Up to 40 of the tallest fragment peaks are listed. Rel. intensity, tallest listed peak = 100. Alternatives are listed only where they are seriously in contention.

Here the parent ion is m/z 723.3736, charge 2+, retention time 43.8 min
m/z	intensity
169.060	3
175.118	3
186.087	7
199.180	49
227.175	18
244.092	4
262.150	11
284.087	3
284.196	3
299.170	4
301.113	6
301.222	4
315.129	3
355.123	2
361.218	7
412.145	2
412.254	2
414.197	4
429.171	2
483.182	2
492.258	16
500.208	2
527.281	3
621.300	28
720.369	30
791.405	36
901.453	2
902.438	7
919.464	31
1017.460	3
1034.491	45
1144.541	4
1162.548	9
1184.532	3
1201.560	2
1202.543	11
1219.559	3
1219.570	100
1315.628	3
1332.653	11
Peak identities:
y_1 175.12
GQ internal 186.09
a_2 199.18
b_2 227.18
QD internal 244.09
y_2 262.15
b_3 284.20
IGQ internal 299.17
GQD internal 301.11
DQA internal 315.13
y_3 361.22
b_4 412.25
IGQD internal 414.20
GQDQ internal 429.17
y_4 492.26
b_5 527.28
y_5 621.30
y_6 720.37
y_7 791.41
y_8-H2O 901.45
y_8-NH3 902.44
y_8 919.46
y_9-NH3 1017.46
y_9 1034.49
y_10-H2O 1144.54
y_10 1162.55
y_11-H2O 1201.56
y_11-NH3 1202.54
y_11 1219.57
y_12-NH3 1315.63
y_12 1332.65
Rank 1: IIGQDQAVEMVSR, firm, 99%
PTMs: none; Molecular formula: C60H104N18O21S; Monoisotopic mass: 1444.7344 Da; Mass error: -1.2 ppm; Explained intensity: 95%

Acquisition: The origin of the sample is Staphylococcus aureus. Sample conditions: extract: insoluble protein fraction, trypsin digest. enzyme=trypsin. Recorded on Q Exactive.